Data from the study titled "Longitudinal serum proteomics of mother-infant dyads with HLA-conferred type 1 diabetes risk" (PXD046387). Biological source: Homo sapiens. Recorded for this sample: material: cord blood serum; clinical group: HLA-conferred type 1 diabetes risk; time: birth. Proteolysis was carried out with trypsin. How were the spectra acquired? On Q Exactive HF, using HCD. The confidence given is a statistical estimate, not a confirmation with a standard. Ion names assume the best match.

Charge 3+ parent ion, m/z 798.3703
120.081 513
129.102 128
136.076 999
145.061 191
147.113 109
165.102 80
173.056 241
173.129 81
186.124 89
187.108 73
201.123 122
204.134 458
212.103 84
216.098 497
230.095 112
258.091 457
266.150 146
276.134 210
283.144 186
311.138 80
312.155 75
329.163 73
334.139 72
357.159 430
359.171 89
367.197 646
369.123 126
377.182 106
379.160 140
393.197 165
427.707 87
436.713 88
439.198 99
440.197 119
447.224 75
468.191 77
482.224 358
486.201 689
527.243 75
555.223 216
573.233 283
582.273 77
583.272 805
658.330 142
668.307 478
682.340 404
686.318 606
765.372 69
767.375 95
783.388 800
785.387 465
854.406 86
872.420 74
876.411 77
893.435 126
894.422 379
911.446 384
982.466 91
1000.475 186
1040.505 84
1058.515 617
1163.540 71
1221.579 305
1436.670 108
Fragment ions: nothing assigned
Best candidate: not identified